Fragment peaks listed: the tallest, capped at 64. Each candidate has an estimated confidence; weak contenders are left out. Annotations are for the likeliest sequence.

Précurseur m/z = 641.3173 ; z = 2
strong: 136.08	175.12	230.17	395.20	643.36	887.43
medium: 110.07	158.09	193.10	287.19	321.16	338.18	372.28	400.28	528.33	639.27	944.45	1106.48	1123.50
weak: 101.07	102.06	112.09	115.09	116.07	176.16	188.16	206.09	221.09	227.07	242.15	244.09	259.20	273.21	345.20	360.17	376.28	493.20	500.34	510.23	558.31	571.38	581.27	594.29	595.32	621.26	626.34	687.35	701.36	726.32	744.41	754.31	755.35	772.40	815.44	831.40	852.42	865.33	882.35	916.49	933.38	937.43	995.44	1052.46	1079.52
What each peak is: 175.12 y1, 338.18 y2, 395.20 y3, 510.23 y4, 639.27 y5, 882.35 y7, 995.44 y8, 287.19 b1, 400.28 b2, 528.33 b3, 643.36 b4, 772.40 b5, 887.43 b6, 944.45 b7, 158.09 y1-NH3, 321.16 y2-NH3, 493.20 y4-NH3, 621.26 y5-H2O, 865.33 y7-NH3, 626.34 b4-NH3, 259.20 a1, 372.28 a2, 500.34 a3, 744.41 a5, 193.10 int GY-CO, 221.09 int GY, 242.15 int LQ, 244.09 int QD, 101.07 immonium Q, 102.06 immonium E, 112.09 immonium R-NH3, 136.08 immonium Y, 230.17 tag ion
Plausible peptides:
1. [TMT6plex]-GLQDEDGYR	99%
Modified residues: a TMT 6/10/11-plex tag on the N-terminus | Precursor mass error: +0.0 ppm | Bonds covered: 8 of 8 | Observed mass: 1280.620 Da | Stretches of unproven order: none

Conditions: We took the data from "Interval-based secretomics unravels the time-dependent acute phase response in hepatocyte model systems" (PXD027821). Species of origin: Homo sapiens. Conditions of this sample: material: secretome (cell culture supernatant). Protease: trypsin. The experiment used Q Exactive as its mass spectrometer.